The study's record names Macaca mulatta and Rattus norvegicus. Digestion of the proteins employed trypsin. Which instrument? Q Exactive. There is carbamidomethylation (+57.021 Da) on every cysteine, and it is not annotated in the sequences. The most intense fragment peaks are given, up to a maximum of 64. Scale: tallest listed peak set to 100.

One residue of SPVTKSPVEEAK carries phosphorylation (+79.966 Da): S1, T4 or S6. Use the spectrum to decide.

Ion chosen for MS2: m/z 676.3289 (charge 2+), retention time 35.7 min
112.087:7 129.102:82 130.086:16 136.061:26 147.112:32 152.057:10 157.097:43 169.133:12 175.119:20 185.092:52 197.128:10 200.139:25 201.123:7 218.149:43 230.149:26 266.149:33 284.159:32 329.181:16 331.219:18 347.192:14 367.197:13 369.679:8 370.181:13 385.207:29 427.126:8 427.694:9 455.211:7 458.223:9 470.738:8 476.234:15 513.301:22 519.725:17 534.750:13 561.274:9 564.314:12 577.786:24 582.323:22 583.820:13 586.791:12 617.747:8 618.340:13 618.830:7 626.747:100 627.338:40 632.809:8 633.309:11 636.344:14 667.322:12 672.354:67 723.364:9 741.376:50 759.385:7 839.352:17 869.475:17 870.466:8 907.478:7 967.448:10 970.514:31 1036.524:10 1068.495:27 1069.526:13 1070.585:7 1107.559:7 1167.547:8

It sits on S6: SPVTKS(+79.97)PVEEAK. Looking at b4 at 385.207, b5 at 513.301 and y7 at 839.352, the match is with S6, not with T4. b2 at 185.092, b3 at 284.159 and b4 at 385.207 can be explained by S6 but not by S1.

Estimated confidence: secure
Ion assignments:
y1 147.112
y2 218.149
y3 347.192
y4 476.234
y6 672.354
y7 839.352
y8 967.448
y9 1068.495
y9²⁺ 534.750
y11²⁺ 632.809
b2 185.092
b3 284.159
b4 385.207
b5 513.301
y1-H2O 129.102
y1-NH3 130.086
y2-H2O 200.139
y2-NH3 201.123
y3-H2O 329.181
y4-H2O 458.223
y7-H3PO4 741.376
y8-H3PO4 869.475
y9-H3PO4 970.514
y11-H3PO4²⁺ 583.820
b3-H2O 266.149
b4-H2O 367.197
b6-H3PO4 582.323
b9-H3PO4 907.478
b10-H3PO4 1036.524
b11-H3PO4 1107.559
a2 157.097
p-H3PO4²⁺ 627.338
p-H2O²⁺ 667.322
int. PV-CO 169.133
int. PV 197.128
int. TK 230.149
int. PVEE 455.211
y11²⁺ M+1 633.309